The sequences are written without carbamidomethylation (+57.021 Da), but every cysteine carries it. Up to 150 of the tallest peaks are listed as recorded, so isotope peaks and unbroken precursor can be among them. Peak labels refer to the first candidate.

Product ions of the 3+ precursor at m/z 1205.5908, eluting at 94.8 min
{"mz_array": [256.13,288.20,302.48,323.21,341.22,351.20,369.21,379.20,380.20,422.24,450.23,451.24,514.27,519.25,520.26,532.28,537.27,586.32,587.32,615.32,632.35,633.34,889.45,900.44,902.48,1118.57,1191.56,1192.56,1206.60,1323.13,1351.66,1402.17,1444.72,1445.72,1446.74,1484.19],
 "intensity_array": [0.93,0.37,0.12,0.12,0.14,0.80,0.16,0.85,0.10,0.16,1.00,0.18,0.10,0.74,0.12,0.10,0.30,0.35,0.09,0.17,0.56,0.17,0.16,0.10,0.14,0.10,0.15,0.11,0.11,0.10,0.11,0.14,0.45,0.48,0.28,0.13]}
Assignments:
450.23	b5+
256.13	internal-PAS
379.20	b4+
351.20	a4+
519.25	b6-H2O+
632.35	b7-H2O+
1445.72	y14+ isotope
1444.72	y14+
288.20	y2+
537.27	b6+
451.24	b5+ isotope
633.34	b7-NH3+
422.24	a5+
369.21	internal-PASI
902.48	y8+
520.26	b6-H2O+ isotope
532.28	internal-PASIY
1118.57	y10+
380.20	b4+ isotope
What it could be:
1. [Gln->pyro-Glu]-QAVPASIYTGPSSDSSDAPSRIPSAASETEALAELR, low, 60%
Precursor neutral mass: 3613.751 Da

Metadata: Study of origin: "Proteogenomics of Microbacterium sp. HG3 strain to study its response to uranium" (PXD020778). The sample is from Microbacterium sp. The sample: strain: HG3. Enzyme: trypsin. Measured on Q Exactive HF.